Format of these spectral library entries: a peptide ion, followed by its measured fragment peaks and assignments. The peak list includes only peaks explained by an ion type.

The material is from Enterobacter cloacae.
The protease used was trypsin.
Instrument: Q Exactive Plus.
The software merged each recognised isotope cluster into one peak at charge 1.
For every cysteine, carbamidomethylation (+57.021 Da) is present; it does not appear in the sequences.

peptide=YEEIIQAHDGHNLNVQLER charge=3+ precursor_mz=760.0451
175.119 12 y1
209.103 2 internal AH
215.139 7 internal EI-CO
241.082 1 internal EE-H2O
242.150 4 internal IQ
243.133 6 internal EI
253.094 2 internal HD
259.093 7 internal EE
265.118 61 a2
293.113 55 b2
304.162 3 y2
324.131 2 internal AHD
354.166 2 internal EEI-H2O
355.236 1 internal IIQ
372.177 4 internal EEI
394.162 2 a3
417.247 4 y3
422.156 48 b3
452.192 2 internal QAHD
507.247 5 a4
535.239 14 b4
545.307 10 y4
644.374 9 y5
647.291 1 b11^2
741.391 1 y6-NH3
742.876 1 y13-H2O^2
743.362 3 y13-NH3^2
758.417 15 y6
806.902 12 y14-H2O^2
863.445 3 y15-H2O^2
871.502 10 y7
968.516 3 y8-NH3
985.535 38 y8
1122.604 10 y9
1162.602 2 y10-NH3
1179.624 27 y10
1294.650 34 y11
1407.630 5 b12
1413.692 7 y12-H2O
1431.711 59 y12
1502.748 57 y13
1613.783 56 y14-NH3
1630.807 31 y14
1726.865 16 y15-NH3
1743.888 100 y15
1839.952 8 y16-NH3
1856.975 46 y16
1968.005 25 y17-H2O
1986.016 75 y17
2097.041 11 y18-H2O
2115.057 24 y18
Assignment confidence: secure

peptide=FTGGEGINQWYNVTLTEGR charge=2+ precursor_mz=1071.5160
158.093 2 y1-NH3
159.092 2 immonium W
175.120 6 y1
187.072 4 internal GE
215.115 2 y2-NH3
216.098 2 internal TGG
221.129 5 a2
226.083 2 internal GGE-H2O
231.115 2 b2-H2O
232.141 21 y2
243.109 5 internal NQ
244.093 6 internal GGE
249.124 3 b2
288.135 3 b3-H2O
301.116 6 internal GGEG
361.185 11 y3
363.168 3 b4
413.213 2 internal GINQ
414.203 3 internal EGIN
429.189 4 internal NQW
462.233 33 y4
464.217 2 a5
474.203 4 b5-H2O
492.212 5 b5
531.222 6 b6-H2O
549.236 4 b6
575.318 19 y5
634.325 10 a7
644.307 11 b7-H2O
658.354 2 y6-H2O
662.319 5 b7
676.365 57 y6
758.351 2 b8-H2O
775.434 14 y7
889.478 50 y8
904.412 4 b9
1052.541 75 y9
1090.500 4 b10
1221.588 2 y10-NH3
1238.621 75 y10
1348.679 2 y11-H2O
1349.663 6 y11-NH3
1366.679 42 y11
1463.704 13 y12-NH3
1480.721 100 y12
1593.801 6 y13
1633.808 4 y14-NH3
1650.826 38 y14
1893.912 2 y17
Assignment confidence: secure

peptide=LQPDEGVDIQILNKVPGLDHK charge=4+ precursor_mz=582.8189
214.155 4 a2
225.123 11 b2-NH3
242.150 31 b2
266.162 7 y2-H2O
284.172 22 y2
339.201 6 b3
342.132 8 internal PDE
356.230 5 internal LNK
357.178 5 internal DIQ
383.193 10 internal PGLD
399.153 6 internal PDEG
455.300 6 internal LNKV
498.220 5 internal PDEGV
504.279 3 y9^2
520.251 10 internal PGLDH
569.307 4 y5
613.248 27 internal PDEGVD
640.293 7 b6
648.347 20 y6-H2O
666.358 100 y6
696.376 10 y19^3
747.410 4 y7-H2O
786.451 4 y14-H2O^2
854.387 22 b8
893.523 4 y8
967.480 8 b9
995.543 7 y18^2
1007.563 11 y9
1120.646 11 y10
1233.733 10 y11
1344.774 9 y12-NH3
1857.024 4 y17-H2O
2069.103 6 y19-H2O
Assignment confidence: secure